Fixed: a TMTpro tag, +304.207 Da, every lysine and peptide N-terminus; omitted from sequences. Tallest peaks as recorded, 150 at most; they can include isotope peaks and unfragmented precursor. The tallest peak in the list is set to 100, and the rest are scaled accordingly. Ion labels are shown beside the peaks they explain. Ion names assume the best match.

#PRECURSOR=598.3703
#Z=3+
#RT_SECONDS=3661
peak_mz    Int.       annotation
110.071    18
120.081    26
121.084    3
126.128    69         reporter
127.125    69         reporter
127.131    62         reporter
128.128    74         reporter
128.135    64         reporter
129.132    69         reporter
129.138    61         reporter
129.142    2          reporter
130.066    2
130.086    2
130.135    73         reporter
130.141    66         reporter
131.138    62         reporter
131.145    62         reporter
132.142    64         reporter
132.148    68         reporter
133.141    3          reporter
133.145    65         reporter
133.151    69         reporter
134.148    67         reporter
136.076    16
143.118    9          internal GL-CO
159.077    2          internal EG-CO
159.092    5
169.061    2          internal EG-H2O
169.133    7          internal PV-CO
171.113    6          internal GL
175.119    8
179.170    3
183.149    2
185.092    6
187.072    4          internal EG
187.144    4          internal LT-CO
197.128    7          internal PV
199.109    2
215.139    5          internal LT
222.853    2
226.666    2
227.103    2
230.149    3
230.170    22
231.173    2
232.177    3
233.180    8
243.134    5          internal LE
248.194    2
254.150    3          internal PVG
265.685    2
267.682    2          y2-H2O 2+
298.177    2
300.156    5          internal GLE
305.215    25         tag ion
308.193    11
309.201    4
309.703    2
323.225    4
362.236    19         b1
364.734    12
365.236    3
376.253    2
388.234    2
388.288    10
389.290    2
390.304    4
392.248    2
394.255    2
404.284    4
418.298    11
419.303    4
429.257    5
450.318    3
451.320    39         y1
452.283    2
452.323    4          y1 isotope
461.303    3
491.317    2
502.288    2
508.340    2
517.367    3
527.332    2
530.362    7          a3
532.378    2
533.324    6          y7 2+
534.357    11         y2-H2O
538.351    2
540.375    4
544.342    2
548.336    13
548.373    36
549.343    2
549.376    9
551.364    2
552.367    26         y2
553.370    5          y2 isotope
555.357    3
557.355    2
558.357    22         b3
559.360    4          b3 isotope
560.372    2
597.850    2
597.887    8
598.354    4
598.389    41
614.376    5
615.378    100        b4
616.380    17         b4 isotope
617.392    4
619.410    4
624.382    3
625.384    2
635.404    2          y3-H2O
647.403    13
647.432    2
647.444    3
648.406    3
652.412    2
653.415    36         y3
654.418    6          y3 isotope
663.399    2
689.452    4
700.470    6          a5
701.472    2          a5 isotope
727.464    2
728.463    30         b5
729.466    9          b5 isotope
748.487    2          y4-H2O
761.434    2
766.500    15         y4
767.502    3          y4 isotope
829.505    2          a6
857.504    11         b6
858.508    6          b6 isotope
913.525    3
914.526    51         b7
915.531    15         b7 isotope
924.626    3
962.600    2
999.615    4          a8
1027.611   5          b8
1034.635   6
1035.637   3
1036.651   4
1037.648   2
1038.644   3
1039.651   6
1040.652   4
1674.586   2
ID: GPVGLEGLLTTK
Reliability: very high
Formula: C69[13C]14H143N15[15N]4O23; Intensity explained: 78%; Backbone bonds with an ion: 10 of 11; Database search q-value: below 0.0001; From protein: Delta-1-pyrroline-5-carboxylate synthase (ALDH18A1, P54886); Protein positions: 750-761; Order not shown by the fragments: P2-V3

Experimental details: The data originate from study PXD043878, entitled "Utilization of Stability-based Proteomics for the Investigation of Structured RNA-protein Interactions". The sample under study is from Homo sapiens. Recorded for this sample: strain: LNCaP; material: nuclear lysate. The enzyme used for digestion was trypsin. Recorded with HCD fragmentation (instrument: Orbitrap Exploris 480).